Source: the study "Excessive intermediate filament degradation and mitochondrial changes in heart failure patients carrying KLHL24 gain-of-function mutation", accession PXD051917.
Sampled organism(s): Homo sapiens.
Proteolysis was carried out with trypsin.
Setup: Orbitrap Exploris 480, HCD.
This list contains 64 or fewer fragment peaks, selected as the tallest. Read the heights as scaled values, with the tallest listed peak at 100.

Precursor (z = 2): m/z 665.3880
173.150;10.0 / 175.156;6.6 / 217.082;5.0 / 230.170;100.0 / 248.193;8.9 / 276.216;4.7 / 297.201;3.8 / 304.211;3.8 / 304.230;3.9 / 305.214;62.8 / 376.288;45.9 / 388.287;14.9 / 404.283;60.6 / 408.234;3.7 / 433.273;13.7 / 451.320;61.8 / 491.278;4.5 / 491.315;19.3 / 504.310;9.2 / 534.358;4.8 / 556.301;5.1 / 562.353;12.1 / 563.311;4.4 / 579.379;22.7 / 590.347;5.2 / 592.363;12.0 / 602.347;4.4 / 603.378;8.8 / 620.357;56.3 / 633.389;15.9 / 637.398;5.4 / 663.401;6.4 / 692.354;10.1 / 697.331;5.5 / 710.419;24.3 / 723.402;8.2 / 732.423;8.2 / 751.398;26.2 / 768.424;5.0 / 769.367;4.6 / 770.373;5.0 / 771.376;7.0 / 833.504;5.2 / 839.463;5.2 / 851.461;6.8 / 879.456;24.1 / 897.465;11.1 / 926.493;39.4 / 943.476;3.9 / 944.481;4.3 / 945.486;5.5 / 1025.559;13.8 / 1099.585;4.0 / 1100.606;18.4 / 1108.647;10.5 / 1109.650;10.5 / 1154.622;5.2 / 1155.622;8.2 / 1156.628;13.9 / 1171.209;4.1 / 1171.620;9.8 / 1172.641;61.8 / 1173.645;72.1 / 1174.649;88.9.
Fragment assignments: 451.320 y1 +K(tmtpro); 768.424 y4 +MDA; 926.493 y6 +AS; 404.283 b1 +(tmtpro)-V; 562.353 b3 +AS; 879.456 b6 +MDA; 620.357 y3-NH3; 751.398 y4-NH3; 376.288 a1; 534.358 a3; 851.461 a6; 305.214 tag ion
Potential peptides:
- (tmtpro)-VASMDAK(tmtpro): 30%
- (tmtpro)-VSAMDAK(tmtpro): 15%
Two adjacent residues could be the other way round.
Measured neutral mass: 1328.761 Da